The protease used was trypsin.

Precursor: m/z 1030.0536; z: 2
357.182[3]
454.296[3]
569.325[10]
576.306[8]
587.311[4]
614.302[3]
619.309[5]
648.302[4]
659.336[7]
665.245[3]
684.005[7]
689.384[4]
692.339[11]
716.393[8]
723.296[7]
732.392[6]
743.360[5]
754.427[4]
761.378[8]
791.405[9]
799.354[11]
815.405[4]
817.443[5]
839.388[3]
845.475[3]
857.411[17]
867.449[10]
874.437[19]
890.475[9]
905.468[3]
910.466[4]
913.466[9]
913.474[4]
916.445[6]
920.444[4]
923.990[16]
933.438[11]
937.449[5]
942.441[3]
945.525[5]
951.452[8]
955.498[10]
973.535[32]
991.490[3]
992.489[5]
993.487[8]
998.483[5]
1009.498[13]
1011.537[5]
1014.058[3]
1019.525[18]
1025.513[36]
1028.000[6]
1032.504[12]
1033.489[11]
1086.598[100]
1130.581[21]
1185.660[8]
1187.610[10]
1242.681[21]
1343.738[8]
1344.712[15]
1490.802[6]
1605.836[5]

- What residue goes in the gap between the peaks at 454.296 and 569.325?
  Gap of 115.029 observed, consistent with residue mass 115.027 for aspartate (D).

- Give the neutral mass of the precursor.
  2058.093 Da, i.e. (m/z − 1.00728) × 2.

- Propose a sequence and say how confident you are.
  VILQDFTGVPVVVDLASMR 0.99

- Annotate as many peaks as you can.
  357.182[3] ?
454.296[3] b4
569.325[10] b5
576.306[8] ?
587.311[4] ?
614.302[3] ?
619.309[5] ?
648.302[4] ?
659.336[7] ?
665.245[3] ?
684.005[7] ?
689.384[4] ?
692.339[11] y6
716.393[8] b6
723.296[7] ?
732.392[6] ?
743.360[5] ?
754.427[4] ?
761.378[8] ?
791.405[9] y7
799.354[11] ?
815.405[4] ?
817.443[5] b7
839.388[3] ?
845.475[3] ?
857.411[17] ?
867.449[10] y16^2
874.437[19] ?
890.475[9] y8
905.468[3] ?
910.466[4] ?
913.466[9] ?
913.474[4] ?
916.445[6] ?
920.444[4] ?
923.990[16] y17^2
933.438[11] ?
937.449[5] ?
942.441[3] ?
945.525[5] ?
951.452[8] ?
955.498[10] ?
973.535[32] b9
991.490[3] ?
992.489[5] ?
993.487[8] ?
998.483[5] ?
1009.498[13] ?
1011.537[5] ?
1014.058[3] ?
1019.525[18] ?
1025.513[36] ?
1028.000[6] ?
1032.504[12] ?
1033.489[11] ?
1086.598[100] y10
1130.581[21] ?
1185.660[8] y11
1187.610[10] ?
1242.681[21] y12
1343.738[8] y13
1344.712[15] ?
1490.802[6] y14
1605.836[5] y15

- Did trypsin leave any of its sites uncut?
  No site was missed.

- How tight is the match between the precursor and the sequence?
  Calc. m/z 1030.0665, error -12.5 ppm.

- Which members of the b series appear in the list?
  b4, b5, b6, b7 and b9.